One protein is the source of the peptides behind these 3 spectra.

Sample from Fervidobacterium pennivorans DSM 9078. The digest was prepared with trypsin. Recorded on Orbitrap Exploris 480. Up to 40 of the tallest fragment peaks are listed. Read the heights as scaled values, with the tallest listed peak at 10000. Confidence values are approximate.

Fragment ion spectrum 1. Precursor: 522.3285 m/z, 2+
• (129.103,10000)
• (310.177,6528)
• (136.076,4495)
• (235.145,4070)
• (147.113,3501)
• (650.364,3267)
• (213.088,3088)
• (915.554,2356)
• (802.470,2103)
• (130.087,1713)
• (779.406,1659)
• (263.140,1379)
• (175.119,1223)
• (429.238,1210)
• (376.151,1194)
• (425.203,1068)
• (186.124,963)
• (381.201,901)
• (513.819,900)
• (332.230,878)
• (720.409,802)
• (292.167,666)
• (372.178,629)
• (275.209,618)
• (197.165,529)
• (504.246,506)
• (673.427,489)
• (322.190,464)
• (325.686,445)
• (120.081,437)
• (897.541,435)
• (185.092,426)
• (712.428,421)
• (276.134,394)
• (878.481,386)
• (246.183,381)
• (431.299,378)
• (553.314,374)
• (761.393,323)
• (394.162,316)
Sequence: KLEELVGKK
Assignment confidence: firm, 99%
Close rivals: nothing close
Fragment annotation: 147.113: y1, 275.209: y2, 332.230: y3, 431.299: y4, 673.427: y6, 802.470: y7, 915.554: y8, 712.428: b6, 897.541: b8, 129.103: y1-18, 130.087: y1-17, 513.819: precursor-17^2, 372.178: int LEE
Further peaks fit a co-eluting peptide: YVEPSYKR, 2+, precursor 521.27. Ions: 175.119: y1, 263.140: b2, 553.314: y4, 650.364: y5, 779.406: y6, 878.481: y7

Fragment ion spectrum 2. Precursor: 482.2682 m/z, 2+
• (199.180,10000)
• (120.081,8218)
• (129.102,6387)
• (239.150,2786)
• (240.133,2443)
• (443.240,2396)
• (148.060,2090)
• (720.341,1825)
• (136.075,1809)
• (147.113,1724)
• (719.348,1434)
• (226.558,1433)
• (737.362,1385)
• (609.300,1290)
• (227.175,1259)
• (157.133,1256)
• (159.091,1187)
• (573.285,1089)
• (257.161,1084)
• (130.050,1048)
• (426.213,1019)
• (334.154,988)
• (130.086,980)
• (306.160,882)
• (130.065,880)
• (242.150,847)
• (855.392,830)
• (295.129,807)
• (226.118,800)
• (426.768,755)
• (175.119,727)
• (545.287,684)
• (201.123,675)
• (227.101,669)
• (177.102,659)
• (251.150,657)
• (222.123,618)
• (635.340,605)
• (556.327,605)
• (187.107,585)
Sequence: LIQKWFE
Assignment confidence: firm, 98%
Close rivals: nothing close
Fragment annotation: 148.060: y1, 295.129: y2, 609.300: y4, 737.362: y5, 227.175: b2, 130.050: y1-18, 719.348: y5-18, 720.341: y5-17, 199.180: a2, 242.150: int IQ, 257.161: int QK, 306.160: int WF-28, 334.154: int WF, 443.240: int QKW, 556.327: int IQKW, 120.081: Imm-F, 159.091: Imm-W

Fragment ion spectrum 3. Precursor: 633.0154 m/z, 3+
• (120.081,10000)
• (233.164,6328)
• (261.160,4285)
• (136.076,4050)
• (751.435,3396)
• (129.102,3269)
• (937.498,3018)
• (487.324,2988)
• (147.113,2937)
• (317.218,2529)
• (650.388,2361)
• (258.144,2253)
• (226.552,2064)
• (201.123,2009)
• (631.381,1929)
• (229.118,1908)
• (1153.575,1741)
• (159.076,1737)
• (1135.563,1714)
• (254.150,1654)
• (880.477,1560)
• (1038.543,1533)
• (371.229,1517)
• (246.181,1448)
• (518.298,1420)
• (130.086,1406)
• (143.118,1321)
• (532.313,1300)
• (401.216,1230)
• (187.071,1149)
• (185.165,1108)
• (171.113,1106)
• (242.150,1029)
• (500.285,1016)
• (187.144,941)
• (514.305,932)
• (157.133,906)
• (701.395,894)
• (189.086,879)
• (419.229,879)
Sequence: FLISAVIDTGETYGIAVK
Assignment confidence: firm, 99%
Close rivals: nothing close
Fragment annotation: 147.113: y1, 246.181: y2, 317.218: y3, 487.324: y5, 650.388: y6, 751.435: y7, 880.477: y8, 937.498: y9, 1038.543: y10, 1153.575: y11, 261.160: b2, 532.313: b5, 631.381: b6, 129.102: y1-18, 130.086: y1-17, 1135.563: y11-18, 514.305: b5-18, 233.164: a2, 143.118: int AV-28, 159.076: int SA, 171.113: int AV, 187.071: int GE, 201.123: int IS, 229.118: int ID, 242.150: int GIA, 258.144: int SAV, 371.229: int ISAV, 120.081: Imm-F, 136.076: Imm-Y

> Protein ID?
Amino acid ABC transporter substrate-binding protein, PAAT family (Ferpe_1208, H9UCQ3).

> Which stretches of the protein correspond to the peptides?
KLEELVGKK (134-142), FLISAVIDTGETYGIAVK (201-218), LIQKWFE (244-250).

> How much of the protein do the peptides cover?
14% of the protein: 34 of 250 residues.